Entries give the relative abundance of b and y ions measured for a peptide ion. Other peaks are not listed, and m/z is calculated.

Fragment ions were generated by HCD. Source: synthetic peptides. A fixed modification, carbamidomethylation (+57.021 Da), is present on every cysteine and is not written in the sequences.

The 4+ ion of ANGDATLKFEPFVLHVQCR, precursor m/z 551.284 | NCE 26
175.119 1 y(1)
186.087 17 b(2)
243.109 2 b(3)
335.150 1 y(2)
350.171 9 y(5)++
358.136 1 b(4)
385.875 13 y(9)+++
386.203 9 b(8)++
406.713 5 y(6)++
456.248 4 y(7)++
463.208 8 y(3)
520.610 5 y(12)+++
529.782 5 y(8)++
558.305 6 y(13)+++
562.277 11 y(4)
578.308 56 y(9)++
591.987 15 y(14)+++
615.666 31 y(15)+++
642.830 4 y(10)++
654.008 9 y(16)+++
673.016 100 y(17)+++
676.672 2 b(18)+++
699.336 32 y(5)
711.030 40 y(18)+++
716.364 14 y(11)++
780.411 8 y(12)++
812.420 7 y(6)
836.953 2 y(13)++
887.477 1 y(14)++
911.488 2 y(7)
922.996 1 y(15)++
1155.609 1 y(9)

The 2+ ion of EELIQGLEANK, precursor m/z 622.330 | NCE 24
147.113 5 y(1)
259.092 37 b(2)
261.156 8 y(2)
332.193 13 y(3)
372.177 44 b(3)
380.203 7 y(7)++
436.745 12 y(8)++
461.235 20 y(4)
485.261 13 b(4)
493.287 12 y(9)++
557.809 2 y(10)++
574.320 6 y(5)
613.319 12 b(5)
631.341 91 y(6)
670.341 2 b(6)
759.400 100 y(7)
783.425 3 b(7)
872.484 44 y(8)
912.467 2 b(8)
983.504 1 b(9)
985.568 30 y(9)
1097.547 1 b(10)
1114.610 1 y(10)

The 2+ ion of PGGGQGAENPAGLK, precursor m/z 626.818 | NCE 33
147.113 57 y(1)
155.081 56 b(2)
212.103 48 b(3)
260.197 24 y(2)
269.124 44 b(4)
317.218 54 y(3)
388.255 10 y(4)
397.183 46 b(5)
400.219 2 y(8)++
454.204 6 b(6)
485.308 95 y(5)
492.759 4 y(10)++
521.270 2 y(11)++
525.242 14 b(7)
549.781 1 y(12)++
578.291 4 y(13)++
599.351 37 y(6)
654.284 20 b(8)
728.394 31 y(7)
768.327 45 b(9)
799.431 24 y(8)
856.452 100 y(9)
865.380 2 b(10)
936.417 6 b(11)
984.511 11 y(10)
993.438 19 b(12)
1041.532 13 y(11)
1098.554 30 y(12)
1106.522 6 b(13)
1155.575 57 y(13)

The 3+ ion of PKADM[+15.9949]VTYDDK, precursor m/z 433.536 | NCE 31
147.113 35 y(1)
206.613 4 b(4)++
226.155 14 b(2)
262.140 96 y(2)
280.131 11 b(5)++
297.192 4 b(3)
321.142 6 y(5)++
329.665 6 b(6)++
377.167 51 y(3)
380.189 13 b(7)++
540.230 84 y(4)
559.254 26 b(5)
601.274 7 y(10)++
641.278 100 y(5)
658.323 11 b(6)
740.346 12 y(6)
759.371 5 b(7)

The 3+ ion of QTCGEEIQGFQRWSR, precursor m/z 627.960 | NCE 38
175.119 34 y(1)
230.114 4 b(2)
262.151 8 y(2)
440.233 5 y(6)++
448.230 17 y(3)
468.744 25 y(7)++
532.773 33 y(8)++
589.315 60 y(9)++
604.331 5 y(4)
653.836 60 y(10)++
718.357 26 y(11)++
732.390 3 y(5)
746.868 100 y(12)++
826.884 63 y(13)++
877.407 17 y(14)++
936.480 5 y(7)
1064.538 3 y(8)

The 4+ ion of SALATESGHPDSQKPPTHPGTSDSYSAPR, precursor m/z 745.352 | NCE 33
159.076 51 b(2)
175.119 8 y(1)
272.160 64 b(3)
297.156 6 y(5)++
343.198 16 b(4)
430.241 10 y(4)
569.262 46 y(11)++
637.792 7 y(12)++
638.310 6 y(18)+++
660.320 5 b(7)
680.336 26 y(6)
709.003 11 y(20)+++
736.842 29 y(14)++
754.689 7 y(21)+++
773.696 7 y(22)+++
785.368 100 y(15)++
795.363 11 y(7)
802.707 18 y(23)+++
845.721 22 y(24)+++
849.416 9 y(16)++
854.400 7 b(9)
879.400 66 b(26)+++
879.404 66 y(25)+++
882.395 11 y(8)
903.079 78 b(27)+++
903.083 78 y(26)+++
921.442 7 b(18)++
935.430 14 b(28)+++
940.778 27 y(27)+++
956.961 13 y(18)++
983.443 10 y(9)
1040.464 10 y(10)
1063.001 71 y(20)++
1137.517 65 y(11)
1569.729 11 y(15)

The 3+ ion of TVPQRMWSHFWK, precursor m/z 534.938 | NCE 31
147.113 6 y(1)
201.123 14 b(2)
333.192 13 y(2)
480.261 7 y(3)
589.290 1 y(8)++
617.319 1 y(4)
653.319 4 y(9)++
701.846 100 y(10)++
704.352 1 y(5)

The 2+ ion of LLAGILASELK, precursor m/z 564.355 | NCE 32
147.113 4 y(1)
227.175 49 b(2)
260.197 7 y(2)
298.213 6 b(3)
355.234 15 b(4)
389.239 2 y(3)
468.318 4 b(5)
476.271 12 y(4)
547.309 18 y(5)
660.393 32 y(6)
773.477 7 y(7)
830.498 35 y(8)
901.535 100 y(9)
1014.619 10 y(10)

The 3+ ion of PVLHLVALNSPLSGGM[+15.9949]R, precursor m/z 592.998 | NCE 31
175.119 4 y(1)
197.128 10 b(2)
262.118 3 y(5)++
280.681 8 b(5)++
310.213 4 b(3)
318.660 1 y(6)++
322.154 1 y(2)
330.216 14 b(6)++
365.734 37 b(7)++
367.187 90 y(7)++
379.176 5 y(3)
410.703 16 y(8)++
422.276 12 b(8)++
436.197 37 y(4)
447.271 17 b(4)
479.298 31 b(9)++
522.814 23 b(10)++
523.229 100 y(5)
560.355 28 b(5)
571.340 5 b(11)++
627.882 1 b(12)++
636.313 37 y(6)
659.424 33 b(6)
671.398 1 b(13)++
730.461 53 b(7)
733.366 90 y(7)
820.398 18 y(8)
843.545 34 b(8)
934.441 9 y(9)
957.588 19 b(9)
1044.620 20 b(10)
1118.562 2 y(11)

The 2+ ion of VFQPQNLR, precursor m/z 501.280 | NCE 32
175.119 5 y(1)
247.144 13 b(2)
265.656 1 y(4)++
288.203 3 y(2)
314.182 7 y(5)++
375.203 4 b(3)
378.212 1 y(6)++
402.246 4 y(3)
451.746 1 y(7)++
472.255 1 b(4)
530.305 4 y(4)
627.357 100 y(5)
755.416 22 y(6)
902.484 3 y(7)

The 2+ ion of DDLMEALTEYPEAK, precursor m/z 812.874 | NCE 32
147.113 8 y(1)
218.150 23 y(2)
231.061 20 b(2)
344.145 62 b(3)
347.193 4 y(3)
444.245 100 y(4)
475.186 8 b(4)
604.228 8 b(5)
607.309 36 y(5)
641.305 1 y(11)++
675.265 11 b(6)
736.351 15 y(6)
788.349 2 b(7)
837.399 39 y(7)
889.397 1 b(8)
950.483 24 y(8)
1018.440 1 b(9)
1021.520 29 y(9)
1150.563 27 y(10)
1281.603 11 y(11)

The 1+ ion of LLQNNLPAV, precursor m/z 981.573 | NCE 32
189.123 3 y(2)
227.175 18 b(2)
286.176 64 y(3)
355.234 24 b(3)
399.260 19 y(4)
469.277 15 b(4)
583.320 100 b(5)
696.404 90 b(6)
793.457 3 b(7)